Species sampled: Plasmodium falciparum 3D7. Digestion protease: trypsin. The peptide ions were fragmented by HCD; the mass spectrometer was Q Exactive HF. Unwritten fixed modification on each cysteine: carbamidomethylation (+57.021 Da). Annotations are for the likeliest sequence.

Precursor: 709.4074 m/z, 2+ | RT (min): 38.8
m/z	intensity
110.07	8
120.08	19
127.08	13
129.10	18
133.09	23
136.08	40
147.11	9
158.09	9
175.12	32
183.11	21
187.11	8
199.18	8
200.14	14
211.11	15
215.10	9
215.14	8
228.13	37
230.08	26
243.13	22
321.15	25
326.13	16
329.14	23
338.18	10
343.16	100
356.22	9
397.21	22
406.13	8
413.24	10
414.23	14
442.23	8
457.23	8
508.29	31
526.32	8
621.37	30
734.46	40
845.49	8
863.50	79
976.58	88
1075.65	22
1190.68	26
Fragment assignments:
136.08: imm. Y
158.09: y1-NH3
175.12: y1
187.11: internal-DV-CO
200.14: a2
211.11: b2-NH3
215.10: internal-DV
215.14: internal-IE-CO
228.13: b2
230.08: internal-ND
243.13: internal-IE
321.15: y2-NH3
326.13: b3-NH3
329.14: internal-NDV
338.18: y2
343.16: b3
356.22: internal-IEI
413.24: internal-EIIG
414.23: a4
442.23: b4
457.23: internal-DVIE
508.29: y4
621.37: y5
734.46: y6
845.49: y7-H2O
863.50: y7
976.58: y8
1075.65: y9
1190.68: y10
Leading candidate: LNDVIEIIGIYR
Reliability: very high
Mods: none; Elemental formula: C65H108N16O19; Monoisotopic mass: 1416.7977 Da; Share of listed intensity explained: 83%; Bonds covered: 9 of 11; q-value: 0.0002; Taxon: Plasmodium falciparum; Neutral mass: 1416.800 Da